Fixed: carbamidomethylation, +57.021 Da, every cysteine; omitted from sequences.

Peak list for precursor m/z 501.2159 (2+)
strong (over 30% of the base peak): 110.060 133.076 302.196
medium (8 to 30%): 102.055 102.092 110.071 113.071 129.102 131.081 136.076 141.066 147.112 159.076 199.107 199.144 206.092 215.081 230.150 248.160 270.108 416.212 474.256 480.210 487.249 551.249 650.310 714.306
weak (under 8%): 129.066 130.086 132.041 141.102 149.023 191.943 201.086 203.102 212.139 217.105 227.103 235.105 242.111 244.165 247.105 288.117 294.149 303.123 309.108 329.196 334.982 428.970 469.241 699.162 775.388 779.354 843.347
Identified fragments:
141.066	b2-H2O
102.055	E immonium
480.210	y4
270.108	b3-H2O
230.150	y2-CH4SO
129.102	y1-H2O
131.081	a2
159.076	b2
650.310	y6-CH4SO
551.249	y5
487.249	y5-CH4SO
136.076	Y immonium
714.306	y6
416.212	y4-CH4SO
147.112	y1
294.149	y2
130.086	y1-NH3
843.347	y7
288.117	b3
779.354	y7-CH4SO
Shortlist: {"GTEYAGEM(ox)K": "very high"}
Monoisotopic mass: 1000.4172 Da; Precursor error: +0.1 ppm; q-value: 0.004; Order taken from the database: G1-T2, G6-E7

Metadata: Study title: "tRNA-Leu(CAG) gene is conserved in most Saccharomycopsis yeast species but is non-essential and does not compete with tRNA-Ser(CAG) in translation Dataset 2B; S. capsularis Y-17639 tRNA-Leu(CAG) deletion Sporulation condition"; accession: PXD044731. This one is from Saccharomycopsis capsularis. The sample: strain: NRRL Y-17639; genotype: tRNA-Leu(CAG) deletion; material: cells; treatment: sporulation condition; medium: YM agar; time: 24 days at 25 °C. The protease here was trypsin. Data acquired on Q Exactive. These are deconvoluted peaks, so an ion of higher charge, the precursor included, can appear at its 1+ m/z.